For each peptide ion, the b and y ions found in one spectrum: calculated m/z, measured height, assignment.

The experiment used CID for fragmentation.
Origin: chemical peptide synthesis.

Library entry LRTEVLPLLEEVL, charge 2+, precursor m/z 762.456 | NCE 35
461.79 / 0.010 [b8++]
489.26 / 0.020 [y4]
500.28 / 0.020 [b4]
518.33 / 0.030 [b9++]
582.85 / 0.040 [b10++]
599.35 / 0.110 [b5]
602.34 / 0.030 [y5]
647.37 / 0.390 [b11++]
696.91 / 1.000 [b12++]
705.91 / 0.150 [y12++]
712.44 / 0.240 [b6]
812.48 / 0.150 [y7]
922.57 / 0.020 [b8]
925.56 / 0.060 [y8]
1035.66 / 0.050 [b9]
1164.70 / 0.060 [b10]
1293.74 / 0.060 [b11]

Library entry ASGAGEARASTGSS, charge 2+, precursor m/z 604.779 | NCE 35
216.10 / 0.068 [b3]
287.14 / 0.095 [b4]
333.16 / 0.149 [y7++]
351.15 / 0.068 [y4]
429.71 / 0.027 [b10++]
438.18 / 0.068 [y5]
461.71 / 0.041 [y10++]
473.20 / 0.459 [b6]
480.23 / 0.122 [b11++]
497.23 / 0.041 [y11++]
509.22 / 0.635 [y6]
525.74 / 1.000 [y12++]
544.24 / 0.243 [b7]
552.26 / 0.905 [b13++]
569.26 / 0.284 [y13++]
665.32 / 0.054 [y7]
700.34 / 0.297 [b8]
736.36 / 0.676 [y8]
771.37 / 0.459 [b9]
858.41 / 0.554 [b10]
865.40 / 0.216 [y9]
922.42 / 0.487 [y10]
959.45 / 0.216 [b11]
1016.48 / 0.176 [b12]

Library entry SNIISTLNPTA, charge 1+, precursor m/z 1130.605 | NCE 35
402.20 / 0.090 [y4]
428.25 / 0.100 [b4]
515.28 / 0.060 [y5]
616.33 / 0.100 [y6]
703.36 / 0.200 [y7]
729.41 / 0.340 [b7]
816.45 / 0.070 [y8]
843.46 / 1.000 [b8]
929.53 / 0.070 [y9]
940.51 / 0.090 [b9]
1041.56 / 0.200 [b10]
1043.57 / 0.020 [y10]

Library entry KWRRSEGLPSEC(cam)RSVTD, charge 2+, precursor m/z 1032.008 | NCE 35
737.32 / 0.143 [y6]
843.46 / 0.095 [b6]
914.97 / 0.095 [b15++]
953.40 / 0.190 [y8]
965.49 / 1.000 [b16++]
967.96 / 0.095 [y16++]
1013.56 / 0.476 [b8]
1220.56 / 0.143 [y11]
1326.69 / 0.143 [b11]

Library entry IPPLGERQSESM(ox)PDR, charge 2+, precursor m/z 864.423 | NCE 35
621.27 / 0.500 [y5]
759.35 / 0.500 [y13++]
1107.58 / 1.000 [b10]
1553.73 / 0.500 [b14]

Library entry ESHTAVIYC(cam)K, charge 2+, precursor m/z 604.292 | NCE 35
307.14 / 0.118 [y2]
354.14 / 0.059 [b3]
455.19 / 0.059 [b4]
470.21 / 0.294 [y3]
496.26 / 1.000 [y8++]
526.23 / 0.059 [b5]
531.24 / 0.118 [b9++]
539.77 / 0.177 [y9++]
583.29 / 0.353 [y4]
625.29 / 0.118 [b6]
682.36 / 0.294 [y5]
738.38 / 0.118 [b7]
753.40 / 0.353 [y6]
854.44 / 0.412 [y7]

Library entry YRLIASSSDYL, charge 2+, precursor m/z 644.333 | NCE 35
295.17 / 0.140 [y2]
320.17 / 0.040 [b2]
352.71 / 0.010 [b6++]
396.22 / 0.020 [b7++]
410.19 / 0.020 [y3]
433.26 / 0.040 [b3]
439.74 / 0.010 [b8++]
497.22 / 0.180 [y4]
546.34 / 0.300 [b4]
562.80 / 0.020 [y10++]
578.79 / 1.000 [b10++]
584.26 / 0.120 [y5]
617.38 / 0.370 [b5]
671.29 / 0.120 [y6]
704.41 / 0.220 [b6]
742.33 / 0.170 [y7]
791.44 / 0.130 [b7]
855.41 / 0.030 [y8]
878.47 / 0.090 [b8]
968.49 / 0.050 [y9]
993.50 / 0.440 [b9]
1156.56 / 0.160 [b10]